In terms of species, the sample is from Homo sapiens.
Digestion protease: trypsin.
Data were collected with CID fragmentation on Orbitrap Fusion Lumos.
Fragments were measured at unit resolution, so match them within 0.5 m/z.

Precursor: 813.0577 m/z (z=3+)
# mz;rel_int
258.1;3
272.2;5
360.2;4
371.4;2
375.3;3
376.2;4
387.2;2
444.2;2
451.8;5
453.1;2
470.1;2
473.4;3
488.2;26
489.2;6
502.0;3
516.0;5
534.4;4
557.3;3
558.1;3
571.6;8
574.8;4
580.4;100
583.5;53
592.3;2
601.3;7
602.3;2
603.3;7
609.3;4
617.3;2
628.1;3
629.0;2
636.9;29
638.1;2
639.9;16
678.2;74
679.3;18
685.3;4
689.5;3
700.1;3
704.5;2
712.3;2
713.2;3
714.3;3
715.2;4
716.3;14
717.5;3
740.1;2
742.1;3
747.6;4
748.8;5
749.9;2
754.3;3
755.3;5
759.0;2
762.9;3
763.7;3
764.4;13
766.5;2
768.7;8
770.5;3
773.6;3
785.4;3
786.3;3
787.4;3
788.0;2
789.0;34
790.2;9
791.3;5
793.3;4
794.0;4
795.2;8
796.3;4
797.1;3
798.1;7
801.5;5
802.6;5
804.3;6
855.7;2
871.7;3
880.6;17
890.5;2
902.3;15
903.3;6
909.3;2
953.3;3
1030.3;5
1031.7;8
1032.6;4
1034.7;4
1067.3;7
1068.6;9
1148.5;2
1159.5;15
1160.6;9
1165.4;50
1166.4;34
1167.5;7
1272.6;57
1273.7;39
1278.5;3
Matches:
1. (tmt)-TGSQLGEQELPDFQPQT(ph)PR [high, 99%]
Precursor error: -0.5 ppm
Backbone bonds with an ion: 11 of 18
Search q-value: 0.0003
Measured neutral mass: 2436.151 Da
Order not fixed by the main ion series: T1-Q4, G6-E7, F13-Q14, P15-Q16, P18-R19
Fragment annotation: 272.2 (y_2); 453.1 (y_3); 678.2 (y_5); 953.3 (y_7); 1068.6 (y_8); 1165.4 (y_9); 583.5 (y_9^2); 1278.5 (y_10); 639.9 (y_10^2); 603.3 (b_4); 716.3 (b_5); 902.3 (b_7); 1030.3 (b_8); 1159.5 (b_9); 580.4 (b_9^2); 1272.6 (b_10); 636.9 (b_10^2); 880.6 (b_14^2); 360.2 (a_2); 679.3 (y_5 iso1); 717.5 (b_5 iso1); 903.3 (b_7 iso1); 1160.6 (b_9 iso1); 1166.4 (y_9 iso1); 1273.7 (b_10 iso1)